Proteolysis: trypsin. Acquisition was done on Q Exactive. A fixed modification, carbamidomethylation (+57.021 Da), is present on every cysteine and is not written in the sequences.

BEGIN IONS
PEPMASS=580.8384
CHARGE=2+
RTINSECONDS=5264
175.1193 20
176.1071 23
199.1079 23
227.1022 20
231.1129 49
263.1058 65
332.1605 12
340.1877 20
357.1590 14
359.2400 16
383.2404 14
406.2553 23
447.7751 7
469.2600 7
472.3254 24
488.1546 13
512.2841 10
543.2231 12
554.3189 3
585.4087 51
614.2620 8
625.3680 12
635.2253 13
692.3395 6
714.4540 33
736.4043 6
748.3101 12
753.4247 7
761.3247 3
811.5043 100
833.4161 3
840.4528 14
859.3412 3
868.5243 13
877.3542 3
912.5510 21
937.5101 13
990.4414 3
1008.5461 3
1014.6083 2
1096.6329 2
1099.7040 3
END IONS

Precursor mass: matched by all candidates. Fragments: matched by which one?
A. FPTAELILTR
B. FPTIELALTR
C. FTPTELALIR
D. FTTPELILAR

Answer: D, FTTPELILAR.

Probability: 0.99
Identified fragments:
175.1193: y1
359.2400: y3
472.3254: y4
585.4087: y5
714.4540: y6
811.5043: y7
406.2553: y7 2+
912.5510: y8
447.7751: y8-H2O 2+
231.1129: b2-H2O
332.1605: b3-H2O
199.1079: TP internal
227.1022: PE internal
340.1877: PEL internal
Probably co-isolated: TALELFGCDH (2+), giving y4 488.1546, y5 635.2253, y6 748.3101, y7 877.3542, y8 990.4414